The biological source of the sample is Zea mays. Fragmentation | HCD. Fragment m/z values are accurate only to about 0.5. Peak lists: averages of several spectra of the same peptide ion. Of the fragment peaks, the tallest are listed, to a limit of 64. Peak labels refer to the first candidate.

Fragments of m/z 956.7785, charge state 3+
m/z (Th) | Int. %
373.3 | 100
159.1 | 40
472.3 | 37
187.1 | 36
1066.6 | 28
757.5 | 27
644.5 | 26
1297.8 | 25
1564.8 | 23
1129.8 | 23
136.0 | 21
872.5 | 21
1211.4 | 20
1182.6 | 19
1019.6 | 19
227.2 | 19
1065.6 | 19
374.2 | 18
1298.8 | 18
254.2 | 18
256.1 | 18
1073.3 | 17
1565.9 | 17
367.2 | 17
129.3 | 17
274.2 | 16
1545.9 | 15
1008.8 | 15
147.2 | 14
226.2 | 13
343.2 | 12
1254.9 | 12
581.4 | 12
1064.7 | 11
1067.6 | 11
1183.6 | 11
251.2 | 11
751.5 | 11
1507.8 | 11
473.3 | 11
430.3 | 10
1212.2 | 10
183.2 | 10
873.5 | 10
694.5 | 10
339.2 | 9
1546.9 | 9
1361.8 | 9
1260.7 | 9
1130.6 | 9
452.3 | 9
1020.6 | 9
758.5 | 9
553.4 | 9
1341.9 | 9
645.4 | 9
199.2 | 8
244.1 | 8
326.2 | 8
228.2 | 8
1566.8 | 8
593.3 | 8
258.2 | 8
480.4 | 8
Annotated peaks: 147.2 y1+ | 373.3 y3+ | 472.3 y4+ | 644.5 y6+ | 757.5 y7+ | 872.5 y8+ | 1019.6 y9+ | 1182.6 y10+ | 1507.8 y13+ | 1564.8 y14+ | 1008.8 y18++ | 1073.3 y19++ | 1129.8 y20++ | 1211.4 y21++ | 1254.9 y22++ | 1341.9 y24++ | 187.1 b2+ | 274.2 b3+ | 258.2 y2-H2O+ | 256.1 b3-H2O+ | 343.2 b4-H2O+ | 430.3 b5-H2O+ | 593.3 b6-H2O+ | 159.1 a2+ | 1361.8 b13+ or b25++ | 136.0 imm. Y | 374.2 y3+ M+1 | 473.3 y4+ M+1 | 645.4 y6+ M+1 | 758.5 y7+ M+1 | 873.5 y8+ M+1 | 1020.6 y9+ M+1 | 1183.6 y10+ M+1 | 1565.9 y14+ M+1
Peptide call: DASSSYLESNHLGPIDYFDIGDVPEK (near certain)
PTMs: none; Elemental formula: C127H186N30O46; Calculated mass: 2867.3137 Da; Share of listed intensity explained: 64%; Backbone bonds with an ion: 17 of 25